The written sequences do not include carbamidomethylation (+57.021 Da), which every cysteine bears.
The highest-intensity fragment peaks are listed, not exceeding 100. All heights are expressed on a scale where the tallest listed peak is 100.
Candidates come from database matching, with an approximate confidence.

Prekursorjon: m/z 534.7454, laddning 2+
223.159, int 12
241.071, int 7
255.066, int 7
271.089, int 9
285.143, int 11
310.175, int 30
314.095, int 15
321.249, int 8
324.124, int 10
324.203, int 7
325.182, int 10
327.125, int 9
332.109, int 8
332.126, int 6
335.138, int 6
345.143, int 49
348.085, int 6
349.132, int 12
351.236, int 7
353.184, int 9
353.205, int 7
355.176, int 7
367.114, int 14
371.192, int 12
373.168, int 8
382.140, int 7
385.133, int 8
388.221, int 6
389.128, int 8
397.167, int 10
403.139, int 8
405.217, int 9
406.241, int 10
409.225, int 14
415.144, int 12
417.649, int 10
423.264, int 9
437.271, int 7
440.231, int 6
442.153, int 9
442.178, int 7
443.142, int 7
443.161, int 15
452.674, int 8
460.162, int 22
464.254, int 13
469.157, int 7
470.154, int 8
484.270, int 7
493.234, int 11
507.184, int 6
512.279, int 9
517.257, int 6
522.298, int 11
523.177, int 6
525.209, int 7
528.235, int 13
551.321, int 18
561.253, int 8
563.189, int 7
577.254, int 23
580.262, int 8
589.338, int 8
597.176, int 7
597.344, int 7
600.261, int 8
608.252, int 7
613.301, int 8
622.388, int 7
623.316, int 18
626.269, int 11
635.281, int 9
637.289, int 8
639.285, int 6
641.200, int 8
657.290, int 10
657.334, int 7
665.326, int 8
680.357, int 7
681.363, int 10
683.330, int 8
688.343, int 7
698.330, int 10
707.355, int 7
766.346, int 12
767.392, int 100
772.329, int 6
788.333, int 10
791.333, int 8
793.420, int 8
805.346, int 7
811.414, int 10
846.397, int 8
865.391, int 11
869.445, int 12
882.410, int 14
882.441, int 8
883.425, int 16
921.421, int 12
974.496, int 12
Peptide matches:
1) DADSEQIYK (prob. 99%)
Modifications: none
Formula: C45H69N11O19
Monoisotopic mass: 1067.4771 Da
Precursor mass error: -0.8 ppm
Intensity explained: 18%
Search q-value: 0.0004
Annotation: [(310.175, "y2"), (423.264, "y3"), (551.321, "y4"), (680.357, "y5"), (767.392, "y6"), (882.410, "y7"), (389.128, "b4"), (865.391, "y7-NH3")]

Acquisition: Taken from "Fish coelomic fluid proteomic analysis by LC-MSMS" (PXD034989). Proteolysis: trypsin. MS/MS acquired on timsTOF Pro.